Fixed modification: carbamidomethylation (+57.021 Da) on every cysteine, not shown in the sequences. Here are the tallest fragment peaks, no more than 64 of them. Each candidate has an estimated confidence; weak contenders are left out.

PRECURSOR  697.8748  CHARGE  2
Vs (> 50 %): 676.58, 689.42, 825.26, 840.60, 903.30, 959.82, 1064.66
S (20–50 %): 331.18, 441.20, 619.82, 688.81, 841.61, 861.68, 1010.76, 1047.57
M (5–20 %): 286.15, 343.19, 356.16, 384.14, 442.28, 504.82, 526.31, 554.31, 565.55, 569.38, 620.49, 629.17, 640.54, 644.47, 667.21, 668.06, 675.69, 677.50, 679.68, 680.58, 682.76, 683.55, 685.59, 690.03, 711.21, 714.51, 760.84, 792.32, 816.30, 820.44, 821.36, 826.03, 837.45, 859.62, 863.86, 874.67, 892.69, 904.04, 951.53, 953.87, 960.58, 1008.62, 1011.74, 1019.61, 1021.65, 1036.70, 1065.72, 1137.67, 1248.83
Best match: (carb)-ITEFFRNLPSK (prob. 85%)
Modifications: carbamylation on the N-terminus
Calculated monoisotopic mass: 1393.7354 Da
Mass error: -0.3 ppm
Matched intensity: 24%
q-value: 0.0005
Protein's organism: Bacillus subtilis
Order not fixed by the main ion series: P9-S10
Marked peaks: 331.18 (y3), 714.51 (y6), 861.68 (y7), 1008.62 (y8), 504.82 (y8(2+)), 1137.67 (y9), 569.38 (y9(2+)), 619.82 (y10(2+)), 837.45 (b6), 951.53 (b7), 1064.66 (b8), 1248.83 (b10), 820.44 (b6-NH3), 1047.57 (b8-NH3), 1036.70 (a8), 688.81 (precursor-H2O(2+)), 1065.72 (b8+i)

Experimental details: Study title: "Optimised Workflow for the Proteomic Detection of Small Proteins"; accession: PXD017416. The sample originates from Bacillus subtilis subsp. subtilis str. 168. Sample details: strain: 168 trp+; material: cells; extract: Lys-C digest; method: LTQ Orbitrap Elite, CID. Fragmented by CID. Fragments were measured at unit resolution, so match them within 0.5 m/z.